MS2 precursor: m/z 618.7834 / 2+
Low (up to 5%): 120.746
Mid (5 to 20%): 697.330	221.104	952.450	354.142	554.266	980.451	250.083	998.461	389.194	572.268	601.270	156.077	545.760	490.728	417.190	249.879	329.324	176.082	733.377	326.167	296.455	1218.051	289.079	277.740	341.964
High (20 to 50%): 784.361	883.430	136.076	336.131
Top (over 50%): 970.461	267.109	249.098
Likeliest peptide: EHSVSGRSSAYG
Est. probability: 99%
PTMs: none
Precursor mass error: -0.7 ppm
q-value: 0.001
Precursor neutral mass: 1235.552 Da
Specificity: one end was not made by the enzyme
Identified fragments:
136.076	imm(Y)
249.098	b(2)-18
267.109	b(2)
336.131	b(3)-18
354.142	b(3)
490.728	b(10)-18(2+)
554.266	y(11)(2+)
572.268	b(11)-18(2+)
697.330	y(7)
784.361	y(8)
883.430	y(9)
952.450	y(10)-18
970.461	y(10)
980.451	b(10)-18
998.461	b(10)

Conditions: The peptides result from digestion with Asp-N. Data were collected with HCD fragmentation on Orbitrap Exploris 480.